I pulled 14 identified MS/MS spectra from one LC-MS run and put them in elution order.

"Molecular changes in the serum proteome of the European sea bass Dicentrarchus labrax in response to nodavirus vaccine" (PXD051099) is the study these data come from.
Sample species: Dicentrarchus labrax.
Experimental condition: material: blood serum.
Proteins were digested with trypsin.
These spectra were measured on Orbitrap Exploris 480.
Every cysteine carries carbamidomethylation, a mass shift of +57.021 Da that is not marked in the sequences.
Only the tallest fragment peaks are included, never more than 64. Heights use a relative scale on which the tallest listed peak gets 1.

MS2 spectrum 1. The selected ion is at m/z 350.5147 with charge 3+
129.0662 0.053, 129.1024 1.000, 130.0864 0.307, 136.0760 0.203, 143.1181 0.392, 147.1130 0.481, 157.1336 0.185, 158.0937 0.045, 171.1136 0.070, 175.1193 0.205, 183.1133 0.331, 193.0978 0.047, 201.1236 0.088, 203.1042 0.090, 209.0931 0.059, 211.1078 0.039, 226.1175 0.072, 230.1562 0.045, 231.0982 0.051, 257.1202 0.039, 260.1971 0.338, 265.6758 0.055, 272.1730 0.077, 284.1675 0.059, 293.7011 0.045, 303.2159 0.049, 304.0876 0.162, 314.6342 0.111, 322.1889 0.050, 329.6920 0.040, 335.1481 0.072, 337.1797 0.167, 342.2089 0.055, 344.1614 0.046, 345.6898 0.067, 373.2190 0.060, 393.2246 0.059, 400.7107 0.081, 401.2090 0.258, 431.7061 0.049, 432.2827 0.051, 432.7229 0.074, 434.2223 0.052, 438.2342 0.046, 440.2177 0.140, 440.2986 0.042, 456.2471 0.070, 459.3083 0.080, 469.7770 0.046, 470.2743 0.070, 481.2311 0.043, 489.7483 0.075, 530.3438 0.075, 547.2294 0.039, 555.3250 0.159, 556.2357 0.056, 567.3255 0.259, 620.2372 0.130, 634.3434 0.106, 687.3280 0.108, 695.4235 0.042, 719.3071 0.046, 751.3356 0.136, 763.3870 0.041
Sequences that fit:
#1 AVKNM[+15.9949]DDIK	confident, 99%
Matched intensity: 40%
Observed mass: 1048.522 Da
Fragment matches: 129.1024 -> y1-H2O, 147.1130 -> y1, 143.1181 -> a2, 260.1971 -> y2, 130.0864 -> y1-NH3, 440.2177 -> y7++, 751.3356 -> y6, 687.3280 -> y6-CH4SO, 489.7483 -> y8++, 171.1136 -> b2, 431.7061 -> y7-NH3++

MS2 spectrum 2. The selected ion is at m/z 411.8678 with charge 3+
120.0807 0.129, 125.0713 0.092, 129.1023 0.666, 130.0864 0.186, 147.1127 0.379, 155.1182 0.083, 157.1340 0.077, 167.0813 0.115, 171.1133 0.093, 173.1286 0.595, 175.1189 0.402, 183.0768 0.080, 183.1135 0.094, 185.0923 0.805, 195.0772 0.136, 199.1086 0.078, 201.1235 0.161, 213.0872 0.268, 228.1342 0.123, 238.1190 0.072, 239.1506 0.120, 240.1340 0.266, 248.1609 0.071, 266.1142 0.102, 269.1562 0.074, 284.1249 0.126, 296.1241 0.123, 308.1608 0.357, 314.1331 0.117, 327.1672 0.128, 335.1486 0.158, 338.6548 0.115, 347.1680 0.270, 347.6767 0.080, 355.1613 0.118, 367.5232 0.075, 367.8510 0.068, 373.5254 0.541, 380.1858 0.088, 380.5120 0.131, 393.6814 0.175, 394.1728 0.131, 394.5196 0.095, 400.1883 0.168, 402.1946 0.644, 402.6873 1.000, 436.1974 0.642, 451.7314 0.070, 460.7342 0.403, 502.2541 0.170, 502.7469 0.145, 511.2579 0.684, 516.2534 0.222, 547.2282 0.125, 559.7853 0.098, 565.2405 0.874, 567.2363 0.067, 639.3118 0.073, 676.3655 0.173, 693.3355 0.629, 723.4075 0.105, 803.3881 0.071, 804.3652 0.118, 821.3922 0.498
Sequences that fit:
#1 DPTVQKETCR	confident, 99%
Matched intensity: 68%
Observed mass: 1232.582 Da
Fragment matches: 402.6873 -> y6-NH3++, 565.2405 -> y4, 185.0923 -> a2, 511.2579 -> y8++, 402.1946 -> y6-H2O++, 436.1974 -> y3, 693.3355 -> y5, 173.1286 -> int. TV-CO, 373.5254 -> y9+++, 821.3922 -> y6, 460.7342 -> y7++, 175.1189 -> y1, 347.1680 -> y5++, 213.0872 -> b2, 502.2541 -> y8-H2O++, 201.1235 -> int. TV, 335.1486 -> y2, 502.7469 -> y8-NH3++, 195.0772 -> b2-H2O, 547.2282 -> y4-H2O, 296.1241 -> b3-H2O, 228.1342 -> int. VQ, 804.3652 -> y6-NH3, 314.1331 -> b3, 338.6548 -> y5-NH3++, 559.7853 -> y9++, 183.1135 -> int. TV-H2O, 171.1133 -> int. PT-CO, 199.1086 -> int. PT, 803.3881 -> y6-H2O, 451.7314 -> y7-H2O++

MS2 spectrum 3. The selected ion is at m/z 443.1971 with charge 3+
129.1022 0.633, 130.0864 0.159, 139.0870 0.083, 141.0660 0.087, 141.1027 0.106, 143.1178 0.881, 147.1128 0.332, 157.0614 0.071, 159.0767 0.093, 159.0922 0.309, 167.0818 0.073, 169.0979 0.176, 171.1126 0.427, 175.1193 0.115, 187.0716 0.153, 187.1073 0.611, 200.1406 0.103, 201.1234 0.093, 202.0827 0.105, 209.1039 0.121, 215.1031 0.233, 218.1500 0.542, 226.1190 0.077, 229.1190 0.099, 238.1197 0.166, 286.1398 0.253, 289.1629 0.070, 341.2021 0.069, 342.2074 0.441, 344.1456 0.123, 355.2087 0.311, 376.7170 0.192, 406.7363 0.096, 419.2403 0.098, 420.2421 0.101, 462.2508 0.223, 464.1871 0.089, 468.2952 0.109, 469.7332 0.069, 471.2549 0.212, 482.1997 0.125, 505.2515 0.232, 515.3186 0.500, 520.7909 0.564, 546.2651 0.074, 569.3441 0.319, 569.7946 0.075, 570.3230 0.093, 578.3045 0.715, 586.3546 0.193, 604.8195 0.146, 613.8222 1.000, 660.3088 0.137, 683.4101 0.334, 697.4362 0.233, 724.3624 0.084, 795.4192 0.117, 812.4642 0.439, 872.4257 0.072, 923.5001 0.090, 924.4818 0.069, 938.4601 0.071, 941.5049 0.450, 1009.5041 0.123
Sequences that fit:
#1 HGESAWNQENR	fairly confident, 90%
Matched intensity: 6%
Observed mass: 1326.569 Da
Fragment matches: 159.0922 -> imm. W, 660.3088 -> y5, 482.1997 -> b5, 175.1193 -> y1, 464.1871 -> b5-H2O, 546.2651 -> y4, 289.1629 -> y2
Likely also present: VADVEDKTIHAK (3+, m/z 442.57): 147.1128 -> y1, 171.1126 -> b2, 218.1500 -> y2, 286.1398 -> b3, 355.2087 -> y3, 468.2952 -> y4, 569.3441 -> y5, 697.4362 -> y6, 812.4642 -> y7, 941.5049 -> y8

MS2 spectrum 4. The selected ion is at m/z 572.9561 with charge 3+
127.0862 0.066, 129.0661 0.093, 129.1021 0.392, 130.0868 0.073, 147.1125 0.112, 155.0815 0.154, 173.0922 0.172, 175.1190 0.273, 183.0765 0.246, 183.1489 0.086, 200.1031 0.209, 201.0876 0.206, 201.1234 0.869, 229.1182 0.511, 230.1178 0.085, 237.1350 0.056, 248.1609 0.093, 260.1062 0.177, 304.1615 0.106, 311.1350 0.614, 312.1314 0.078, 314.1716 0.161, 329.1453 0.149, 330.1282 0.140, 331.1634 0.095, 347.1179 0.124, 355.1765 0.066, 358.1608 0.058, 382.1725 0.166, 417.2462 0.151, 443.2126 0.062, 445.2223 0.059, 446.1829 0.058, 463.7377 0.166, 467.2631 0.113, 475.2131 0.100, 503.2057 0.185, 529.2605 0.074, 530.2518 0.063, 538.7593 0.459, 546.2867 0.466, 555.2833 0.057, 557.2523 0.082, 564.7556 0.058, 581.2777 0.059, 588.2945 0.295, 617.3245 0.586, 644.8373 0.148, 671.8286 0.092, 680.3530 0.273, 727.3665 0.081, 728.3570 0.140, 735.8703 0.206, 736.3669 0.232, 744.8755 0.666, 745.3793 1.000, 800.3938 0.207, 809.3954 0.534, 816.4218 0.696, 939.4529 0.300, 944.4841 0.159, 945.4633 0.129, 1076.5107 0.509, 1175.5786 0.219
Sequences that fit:
#1 VEEAIVHENYRETK	confident, 99%
Matched intensity: 47%
Observed mass: 1715.846 Da
Fragment matches: 201.1234 -> a2, 744.8755 -> y12++, 809.3954 -> y13++, 229.1182 -> b2, 1076.5107 -> y8, 538.7593 -> y8++, 129.1021 -> y1-H2O, 939.4529 -> y7, 588.2945 -> y9++, 680.3530 -> y11++, 736.3669 -> y12-NH3++, 1175.5786 -> y9, 800.3938 -> y13-H2O++, 735.8703 -> y12-H2O++, 314.1716 -> int. EAI, 644.8373 -> y10++, 330.1282 -> int. EEA, 147.1125 -> y1, 248.1609 -> y2, 130.0868 -> y1-NH3, 530.2518 -> y8-NH3++, 443.2126 -> int. EEAI, 445.2223 -> b8-H2O++, 358.1608 -> b3, 237.1350 -> int. VH
Likely also present: EAQAQAELER (2+, m/z 572.78): 175.1190 -> y1, 201.0876 -> b2, 304.1615 -> y2, 329.1453 -> b3, 417.2462 -> y3, 546.2867 -> y4, 617.3245 -> y5, 745.3793 -> y6, 816.4218 -> y7, 944.4841 -> y8

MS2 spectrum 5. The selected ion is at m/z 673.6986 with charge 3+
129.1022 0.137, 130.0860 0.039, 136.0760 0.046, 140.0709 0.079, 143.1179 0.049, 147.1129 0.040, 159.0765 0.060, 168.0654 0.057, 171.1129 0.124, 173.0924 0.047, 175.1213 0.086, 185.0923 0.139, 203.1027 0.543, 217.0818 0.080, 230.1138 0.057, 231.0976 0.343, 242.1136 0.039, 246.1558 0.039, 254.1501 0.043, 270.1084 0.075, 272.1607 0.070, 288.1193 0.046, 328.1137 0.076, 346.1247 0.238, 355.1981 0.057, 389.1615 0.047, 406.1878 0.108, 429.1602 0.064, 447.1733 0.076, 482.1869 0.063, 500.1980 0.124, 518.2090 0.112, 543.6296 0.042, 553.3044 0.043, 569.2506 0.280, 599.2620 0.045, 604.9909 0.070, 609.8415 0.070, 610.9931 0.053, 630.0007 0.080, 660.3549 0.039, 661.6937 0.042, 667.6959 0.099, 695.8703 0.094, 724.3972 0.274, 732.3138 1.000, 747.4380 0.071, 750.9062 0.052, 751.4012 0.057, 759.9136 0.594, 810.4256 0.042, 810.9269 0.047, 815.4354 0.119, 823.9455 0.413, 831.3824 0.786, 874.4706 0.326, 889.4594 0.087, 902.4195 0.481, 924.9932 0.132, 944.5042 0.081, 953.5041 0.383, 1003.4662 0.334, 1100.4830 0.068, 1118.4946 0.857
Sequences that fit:
#1 LGTTQATQLRSDLETTRK	confident, 99%
Matched intensity: 32%
Observed mass: 2018.074 Da
Fragment matches: 759.9136 -> y13++, 823.9455 -> y14++, 953.5041 -> y17++, 874.4706 -> y15++, 724.3972 -> y12++, 129.1022 -> y1-H2O, 924.9932 -> y16++, 171.1129 -> b2, 815.4354 -> y14-NH3++, 667.6959 -> prec-H2O+++, 944.5042 -> y17-H2O++, 747.4380 -> y6, 272.1607 -> b3, 609.8415 -> y10++, 751.4012 -> y13-NH3++, 355.1981 -> b4-H2O, 750.9062 -> y13-H2O++, 143.1179 -> a2, 254.1501 -> b3-H2O, 553.3044 -> y9++, 147.1129 -> y1, 130.0860 -> y1-NH3

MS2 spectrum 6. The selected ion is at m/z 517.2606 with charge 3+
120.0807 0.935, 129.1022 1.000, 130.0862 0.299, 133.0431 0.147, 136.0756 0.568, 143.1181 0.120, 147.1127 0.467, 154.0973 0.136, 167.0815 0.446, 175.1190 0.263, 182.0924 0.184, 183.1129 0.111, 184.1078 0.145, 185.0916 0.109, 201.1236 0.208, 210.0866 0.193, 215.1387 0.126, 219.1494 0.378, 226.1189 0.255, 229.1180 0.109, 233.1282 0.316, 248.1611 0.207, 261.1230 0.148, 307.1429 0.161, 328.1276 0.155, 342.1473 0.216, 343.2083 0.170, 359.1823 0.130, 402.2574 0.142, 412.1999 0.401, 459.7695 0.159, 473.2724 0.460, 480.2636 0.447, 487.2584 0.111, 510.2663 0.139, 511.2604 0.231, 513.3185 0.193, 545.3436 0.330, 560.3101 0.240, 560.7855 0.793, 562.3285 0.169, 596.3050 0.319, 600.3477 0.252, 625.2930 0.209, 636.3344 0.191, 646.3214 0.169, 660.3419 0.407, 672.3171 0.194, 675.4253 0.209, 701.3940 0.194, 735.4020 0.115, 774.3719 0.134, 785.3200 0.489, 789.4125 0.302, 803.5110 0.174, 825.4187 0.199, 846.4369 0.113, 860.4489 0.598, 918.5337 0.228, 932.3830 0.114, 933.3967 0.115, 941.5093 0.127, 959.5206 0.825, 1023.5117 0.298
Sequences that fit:
#1 QMVAPYAEDLREK	confident, 99%
Matched intensity: 34%
Observed mass: 1548.760 Da
Fragment matches: 129.1022 -> y1-H2O, 560.7855 -> y9++, 860.4489 -> y7, 136.0756 -> imm. Y, 147.1127 -> y1, 412.1999 -> b4-H2O, 545.3436 -> y4, 596.3050 -> y10++, 789.4125 -> y6, 130.0862 -> y1-NH3, 1023.5117 -> y8, 511.2604 -> prec-H2O+++, 342.1473 -> b3-NH3, 672.3171 -> b6-H2O

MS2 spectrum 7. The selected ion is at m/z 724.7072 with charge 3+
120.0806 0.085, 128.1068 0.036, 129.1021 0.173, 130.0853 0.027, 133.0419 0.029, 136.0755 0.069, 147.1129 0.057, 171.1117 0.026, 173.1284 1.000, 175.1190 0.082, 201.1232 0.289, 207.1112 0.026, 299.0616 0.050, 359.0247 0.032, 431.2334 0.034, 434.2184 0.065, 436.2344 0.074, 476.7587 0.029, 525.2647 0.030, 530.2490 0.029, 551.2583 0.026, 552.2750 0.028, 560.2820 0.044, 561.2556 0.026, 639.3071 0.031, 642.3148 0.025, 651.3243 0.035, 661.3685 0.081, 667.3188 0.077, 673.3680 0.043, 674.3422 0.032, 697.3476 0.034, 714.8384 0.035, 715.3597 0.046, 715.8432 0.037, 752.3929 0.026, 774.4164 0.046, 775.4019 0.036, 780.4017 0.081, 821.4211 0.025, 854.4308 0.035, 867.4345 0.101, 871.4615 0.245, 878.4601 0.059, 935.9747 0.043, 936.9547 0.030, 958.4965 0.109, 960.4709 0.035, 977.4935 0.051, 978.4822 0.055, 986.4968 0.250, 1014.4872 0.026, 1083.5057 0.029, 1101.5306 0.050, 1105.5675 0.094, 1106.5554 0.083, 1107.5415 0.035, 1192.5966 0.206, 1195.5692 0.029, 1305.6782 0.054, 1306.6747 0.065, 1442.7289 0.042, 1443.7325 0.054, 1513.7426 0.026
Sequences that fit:
#1 TVTDNKAHISFSPTLEQQR	confident, 99%
Matched intensity: 67%
Observed mass: 2171.100 Da
Fragment matches: 173.1284 -> a2, 201.1232 -> b2, 986.4968 -> y17++, 871.4615 -> y7, 1192.5966 -> y10, 958.4965 -> y8, 867.4345 -> b8, 1105.5675 -> y9, 120.0806 -> imm. F, 175.1190 -> y1, 436.2344 -> y7++, 1306.6747 -> y11 13C, 434.2184 -> b8++, 878.4601 -> y15++, 1305.6782 -> y11, 1443.7325 -> y12 13C, 977.4935 -> y17-H2O++, 774.4164 -> y6, 560.2820 -> y4, 935.9747 -> y16++, 673.3680 -> y5, 1442.7289 -> y12, 854.4308 -> y7-NH3, 651.3243 -> b12++, 431.2334 -> y3, 697.3476 -> int. PTLEQQ, 642.3148 -> b6-NH3

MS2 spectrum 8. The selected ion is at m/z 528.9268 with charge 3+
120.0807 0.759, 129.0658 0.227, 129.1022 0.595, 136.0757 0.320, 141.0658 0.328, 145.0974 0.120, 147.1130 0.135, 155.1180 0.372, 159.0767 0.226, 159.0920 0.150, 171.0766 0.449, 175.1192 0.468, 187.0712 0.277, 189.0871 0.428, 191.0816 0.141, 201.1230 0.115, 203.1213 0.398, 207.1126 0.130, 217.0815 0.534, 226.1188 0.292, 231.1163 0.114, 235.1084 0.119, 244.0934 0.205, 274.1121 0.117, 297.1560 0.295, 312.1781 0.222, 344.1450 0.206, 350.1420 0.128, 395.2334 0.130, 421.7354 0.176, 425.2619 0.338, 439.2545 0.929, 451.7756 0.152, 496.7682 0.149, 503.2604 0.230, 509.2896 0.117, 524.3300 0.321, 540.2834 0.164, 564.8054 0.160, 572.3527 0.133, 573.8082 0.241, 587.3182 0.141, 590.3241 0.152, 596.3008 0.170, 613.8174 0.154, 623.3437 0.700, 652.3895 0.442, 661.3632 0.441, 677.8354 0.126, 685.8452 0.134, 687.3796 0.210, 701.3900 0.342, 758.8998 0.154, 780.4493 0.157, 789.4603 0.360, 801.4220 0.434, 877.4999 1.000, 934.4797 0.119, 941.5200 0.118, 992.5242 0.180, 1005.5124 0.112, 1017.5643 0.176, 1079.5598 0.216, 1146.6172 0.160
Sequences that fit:
#1 VMYWAGDKAQM[+15.9949]LR	fairly confident, 90%
Matched intensity: 13%
Observed mass: 1583.759 Da
Fragment matches: 175.1192 -> y1, 203.1213 -> a2, 136.0757 -> imm. Y, 503.2604 -> y9++, 596.3008 -> y10++, 159.0920 -> imm. W, 677.8354 -> y11++, 934.4797 -> y8, 941.5200 -> y9-CH4SO, 231.1163 -> b2, 1005.5124 -> y9

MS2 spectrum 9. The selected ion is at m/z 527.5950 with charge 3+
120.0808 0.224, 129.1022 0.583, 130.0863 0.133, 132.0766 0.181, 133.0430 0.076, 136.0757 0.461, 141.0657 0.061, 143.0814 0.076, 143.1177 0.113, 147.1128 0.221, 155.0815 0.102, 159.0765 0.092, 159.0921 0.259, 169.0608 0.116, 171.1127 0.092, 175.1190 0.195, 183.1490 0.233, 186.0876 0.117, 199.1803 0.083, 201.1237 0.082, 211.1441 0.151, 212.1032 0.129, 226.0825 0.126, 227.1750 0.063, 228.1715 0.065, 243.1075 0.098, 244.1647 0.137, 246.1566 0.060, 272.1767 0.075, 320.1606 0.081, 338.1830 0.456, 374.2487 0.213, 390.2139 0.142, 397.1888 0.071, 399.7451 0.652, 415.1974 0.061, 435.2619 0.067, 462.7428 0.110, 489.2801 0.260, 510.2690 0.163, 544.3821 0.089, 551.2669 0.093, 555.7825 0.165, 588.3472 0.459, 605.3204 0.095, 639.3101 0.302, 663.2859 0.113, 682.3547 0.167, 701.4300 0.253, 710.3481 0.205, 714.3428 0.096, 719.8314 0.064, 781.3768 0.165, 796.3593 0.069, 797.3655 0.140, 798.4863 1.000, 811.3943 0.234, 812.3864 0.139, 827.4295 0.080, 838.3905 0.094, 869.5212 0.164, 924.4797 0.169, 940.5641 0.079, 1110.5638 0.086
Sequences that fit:
#1 NQEVWLETKDYR	confident, 99%
Matched intensity: 25%
Observed mass: 1579.763 Da
Fragment matches: 136.0757 -> imm. Y, 338.1830 -> y2, 159.0921 -> imm. W, 811.3943 -> y6, 175.1190 -> y1, 924.4797 -> y7, 682.3547 -> y5, 555.7825 -> y8++, 226.0825 -> b2-NH3, 462.7428 -> y7++, 243.1075 -> b2, 605.3204 -> y9++, 1110.5638 -> y8, 397.1888 -> int. EVW-H2O, 415.1974 -> int. EVW

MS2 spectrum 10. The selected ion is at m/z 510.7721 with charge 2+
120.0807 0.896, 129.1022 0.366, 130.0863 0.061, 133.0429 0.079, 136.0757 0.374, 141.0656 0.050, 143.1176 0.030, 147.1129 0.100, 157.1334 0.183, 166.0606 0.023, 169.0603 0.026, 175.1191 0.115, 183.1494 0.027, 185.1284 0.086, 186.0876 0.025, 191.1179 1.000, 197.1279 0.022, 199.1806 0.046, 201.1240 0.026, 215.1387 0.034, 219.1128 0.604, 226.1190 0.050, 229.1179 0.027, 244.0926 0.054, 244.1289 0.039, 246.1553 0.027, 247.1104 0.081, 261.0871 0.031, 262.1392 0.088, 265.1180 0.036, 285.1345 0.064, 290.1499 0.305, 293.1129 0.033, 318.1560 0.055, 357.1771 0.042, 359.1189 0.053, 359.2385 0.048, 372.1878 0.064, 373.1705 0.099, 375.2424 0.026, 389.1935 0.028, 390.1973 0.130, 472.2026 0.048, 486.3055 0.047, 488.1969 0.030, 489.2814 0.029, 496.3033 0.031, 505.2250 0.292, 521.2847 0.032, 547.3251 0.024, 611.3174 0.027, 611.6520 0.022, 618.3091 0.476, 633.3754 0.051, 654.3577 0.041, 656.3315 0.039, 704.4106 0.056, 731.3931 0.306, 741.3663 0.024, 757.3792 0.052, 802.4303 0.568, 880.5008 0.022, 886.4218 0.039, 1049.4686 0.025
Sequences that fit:
#1 AFAIIDQDK	confident, 99%
Matched intensity: 76%
Observed mass: 1019.530 Da
Fragment matches: 191.1179 -> a2, 120.0807 -> imm. F, 219.1128 -> b2, 802.4303 -> y7, 618.3091 -> y5, 129.1022 -> y1-H2O, 731.3931 -> y6, 290.1499 -> b3, 505.2250 -> y4, 157.1334 -> int. AI-CO, 390.1973 -> y3, 147.1129 -> y1, 373.1705 -> y3-NH3, 262.1392 -> y2, 185.1284 -> int. AI, 372.1878 -> y3-H2O, 130.0863 -> y1-NH3, 244.0926 -> int. DQ, 359.1189 -> int. DQD, 472.2026 -> int. IDQD, 357.1771 -> int. IDQ, 244.1289 -> y2-H2O, 488.1969 -> y4-NH3, 229.1179 -> int. ID, 201.1240 -> int. ID-CO

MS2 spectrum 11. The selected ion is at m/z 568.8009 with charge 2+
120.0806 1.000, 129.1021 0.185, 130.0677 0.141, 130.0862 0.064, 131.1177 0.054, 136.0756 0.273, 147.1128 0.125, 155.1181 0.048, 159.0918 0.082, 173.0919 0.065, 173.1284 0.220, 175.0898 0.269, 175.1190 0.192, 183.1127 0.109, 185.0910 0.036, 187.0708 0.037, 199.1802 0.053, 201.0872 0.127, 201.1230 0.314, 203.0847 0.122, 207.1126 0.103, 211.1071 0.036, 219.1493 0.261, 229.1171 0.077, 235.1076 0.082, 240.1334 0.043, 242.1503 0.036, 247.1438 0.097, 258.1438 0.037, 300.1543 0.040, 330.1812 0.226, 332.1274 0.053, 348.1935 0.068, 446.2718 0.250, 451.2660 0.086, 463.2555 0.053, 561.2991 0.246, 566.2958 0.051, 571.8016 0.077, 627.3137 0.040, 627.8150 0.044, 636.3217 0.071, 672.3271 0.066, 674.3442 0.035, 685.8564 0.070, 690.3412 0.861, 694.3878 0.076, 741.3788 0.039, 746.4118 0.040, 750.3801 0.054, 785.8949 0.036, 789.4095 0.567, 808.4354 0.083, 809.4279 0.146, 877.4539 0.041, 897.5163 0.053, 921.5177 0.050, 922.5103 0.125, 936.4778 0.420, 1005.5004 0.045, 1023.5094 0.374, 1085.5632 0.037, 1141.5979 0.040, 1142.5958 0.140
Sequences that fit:
#1 LSFVEDSLAR	confident, 99%
Matched intensity: 62%
Observed mass: 1135.587 Da
Fragment matches: 120.0806 -> imm. F, 690.3412 -> y6, 789.4095 -> y7, 936.4778 -> y8, 1023.5094 -> y9, 201.1230 -> b2, 219.1493 -> int. FV-CO, 446.2718 -> y4, 561.2991 -> y5, 330.1812 -> b3-H2O, 173.1284 -> a2, 175.1190 -> y1, 183.1127 -> b2-H2O, 207.1126 -> int. SF-CO, 247.1438 -> int. FV, 235.1076 -> int. SF, 229.1171 -> int. VE, 348.1935 -> b3, 672.3271 -> y6-H2O, 1005.5004 -> y9-H2O, 211.1071 -> int. VE-H2O
Likely also present: MAEVEGYINKDYLR (3+, m/z 567.61): 203.0847 -> b2, 332.1274 -> b3, 451.2660 -> y3, 566.2958 -> y4, 694.3878 -> y5, 808.4354 -> y6, 921.5177 -> y7, 1141.5979 -> y9

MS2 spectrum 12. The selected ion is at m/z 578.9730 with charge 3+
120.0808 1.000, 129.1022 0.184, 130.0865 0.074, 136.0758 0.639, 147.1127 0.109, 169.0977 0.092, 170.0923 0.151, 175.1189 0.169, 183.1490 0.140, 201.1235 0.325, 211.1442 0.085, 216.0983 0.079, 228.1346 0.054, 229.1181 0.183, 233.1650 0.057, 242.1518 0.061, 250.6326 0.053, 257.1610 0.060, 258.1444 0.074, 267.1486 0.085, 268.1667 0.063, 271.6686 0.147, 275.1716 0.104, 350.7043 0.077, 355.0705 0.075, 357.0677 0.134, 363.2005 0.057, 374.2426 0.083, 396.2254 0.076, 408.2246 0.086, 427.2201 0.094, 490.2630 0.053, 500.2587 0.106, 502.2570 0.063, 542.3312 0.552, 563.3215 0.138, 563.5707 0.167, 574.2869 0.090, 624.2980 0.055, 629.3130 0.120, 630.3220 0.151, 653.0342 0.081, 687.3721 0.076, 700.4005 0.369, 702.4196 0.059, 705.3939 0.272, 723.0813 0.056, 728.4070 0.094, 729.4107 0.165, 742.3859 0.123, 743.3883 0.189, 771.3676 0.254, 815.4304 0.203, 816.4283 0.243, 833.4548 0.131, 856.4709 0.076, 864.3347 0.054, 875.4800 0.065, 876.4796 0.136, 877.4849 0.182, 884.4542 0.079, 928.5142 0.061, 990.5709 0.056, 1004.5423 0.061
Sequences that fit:
#1 GGTPLTDFIQYPAVQK	fairly confident, 90%
Matched intensity: 55%
Observed mass: 1733.897 Da
Fragment matches: 120.0808 -> imm. F, 136.0758 -> imm. Y, 542.3312 -> y5, 705.3939 -> y6, 771.3676 -> b8-H2O, 816.4283 -> y7-NH3, 129.1022 -> y1-H2O, 271.6686 -> y5++, 183.1490 -> int. PL-CO, 833.4548 -> y7, 147.1127 -> y1, 275.1716 -> y2, 427.2201 -> int. PLTD, 169.0977 -> int. PA, 574.2869 -> int. PLTDF, 408.2246 -> b5-H2O, 211.1442 -> int. PL, 374.2426 -> y3, 216.0983 -> b3, 884.4542 -> b9-H2O, 396.2254 -> int. PAVQ, 687.3721 -> int. PLTDFI, 130.0865 -> y1-NH3, 258.1444 -> y2-NH3, 268.1667 -> int. PAV, 242.1518 -> int. IQ, 257.1610 -> y2-H2O, 624.2980 -> b7-H2O, 228.1346 -> int. VQ

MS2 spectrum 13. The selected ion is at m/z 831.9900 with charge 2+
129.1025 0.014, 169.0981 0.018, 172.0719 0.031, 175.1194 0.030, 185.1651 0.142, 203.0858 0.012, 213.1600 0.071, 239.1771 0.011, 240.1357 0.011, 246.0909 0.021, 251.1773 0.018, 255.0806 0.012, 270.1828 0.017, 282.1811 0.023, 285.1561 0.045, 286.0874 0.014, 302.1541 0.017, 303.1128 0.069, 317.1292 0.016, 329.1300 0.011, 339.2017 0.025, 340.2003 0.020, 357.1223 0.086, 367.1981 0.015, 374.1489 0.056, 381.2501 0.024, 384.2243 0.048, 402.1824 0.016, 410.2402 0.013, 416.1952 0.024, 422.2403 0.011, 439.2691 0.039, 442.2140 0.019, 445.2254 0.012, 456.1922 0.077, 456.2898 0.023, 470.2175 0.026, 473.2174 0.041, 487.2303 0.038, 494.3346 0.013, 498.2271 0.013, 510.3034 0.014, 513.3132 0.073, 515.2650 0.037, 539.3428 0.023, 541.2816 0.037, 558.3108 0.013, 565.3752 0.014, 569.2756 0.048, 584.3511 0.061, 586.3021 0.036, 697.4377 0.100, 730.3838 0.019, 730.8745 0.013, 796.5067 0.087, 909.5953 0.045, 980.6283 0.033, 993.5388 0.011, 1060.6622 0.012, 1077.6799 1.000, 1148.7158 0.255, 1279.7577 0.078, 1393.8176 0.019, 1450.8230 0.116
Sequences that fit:
#1 VIGNMAPALVLAGPALR	confident, 99%
Matched intensity: 83%
Observed mass: 1661.965 Da
Fragment matches: 1077.6799 -> y11, 1148.7158 -> y12, 185.1651 -> a2, 1450.8230 -> y15, 697.4377 -> y7, 796.5067 -> y8, 1279.7577 -> y13, 513.3132 -> y5, 213.1600 -> b2, 303.1128 -> int. GNM, 584.3511 -> y6, 374.1489 -> int. GNMA, 569.2756 -> b6-NH3, 384.2243 -> b4, 285.1561 -> int. IGN, 909.5953 -> y9, 439.2691 -> y4-NH3, 515.2650 -> b5, 586.3021 -> b6, 980.6283 -> y10, 172.0719 -> int. GN, 175.1194 -> y1, 339.2017 -> int. LAGP, 416.1952 -> int. IGNM, 381.2501 -> int. PALV, 282.1811 -> int. PAL, 456.2898 -> y4, 539.3428 -> y11++, 246.0909 -> int. NM, 169.0981 -> int. AP, 270.1828 -> b3, 317.1292 -> int. NMA, 367.1981 -> b4-NH3, 565.3752 -> int. PALVLA, 558.3108 -> a6, 494.3346 -> int. PALVL, 203.0858 -> int. MA, 1060.6622 -> y11-NH3, 240.1357 -> int. APA

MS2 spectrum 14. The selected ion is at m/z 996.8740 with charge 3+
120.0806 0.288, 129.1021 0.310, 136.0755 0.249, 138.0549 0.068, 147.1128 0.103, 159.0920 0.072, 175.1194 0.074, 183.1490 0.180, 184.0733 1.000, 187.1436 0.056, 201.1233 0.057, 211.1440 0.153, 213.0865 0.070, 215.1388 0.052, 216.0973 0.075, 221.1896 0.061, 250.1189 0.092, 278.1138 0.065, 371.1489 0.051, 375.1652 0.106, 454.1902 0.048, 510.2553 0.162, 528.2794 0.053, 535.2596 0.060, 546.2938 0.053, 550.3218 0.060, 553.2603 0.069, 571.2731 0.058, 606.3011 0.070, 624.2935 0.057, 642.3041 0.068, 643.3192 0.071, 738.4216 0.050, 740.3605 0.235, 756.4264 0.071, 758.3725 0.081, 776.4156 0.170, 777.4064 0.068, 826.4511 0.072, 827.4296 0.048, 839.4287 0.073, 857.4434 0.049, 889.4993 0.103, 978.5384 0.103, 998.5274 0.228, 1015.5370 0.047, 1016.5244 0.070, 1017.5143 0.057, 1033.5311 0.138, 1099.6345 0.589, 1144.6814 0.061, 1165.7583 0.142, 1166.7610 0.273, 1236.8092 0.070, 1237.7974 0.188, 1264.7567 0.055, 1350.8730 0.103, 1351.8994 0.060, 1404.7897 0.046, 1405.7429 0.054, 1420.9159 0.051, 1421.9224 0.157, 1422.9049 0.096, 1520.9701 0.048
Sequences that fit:
#1 NYPIPSFTIPPSLDFTVPLLGLAEASTK	fairly confident, 90%
Matched intensity: 35%
Observed mass: 2987.600 Da
Fragment matches: 1099.6345 -> y11, 129.1021 -> y1-H2O, 120.0806 -> imm. F, 136.0755 -> imm. Y, 776.4156 -> y8, 510.2553 -> int. PPSLD, 1033.5311 -> b9, 375.1652 -> b3, 978.5384 -> y19++, 889.4993 -> y9, 147.1128 -> y1, 250.1189 -> a2, 159.0920 -> y3-H2O++, 278.1138 -> b2, 550.3218 -> y11++, 546.2938 -> int. PSFTI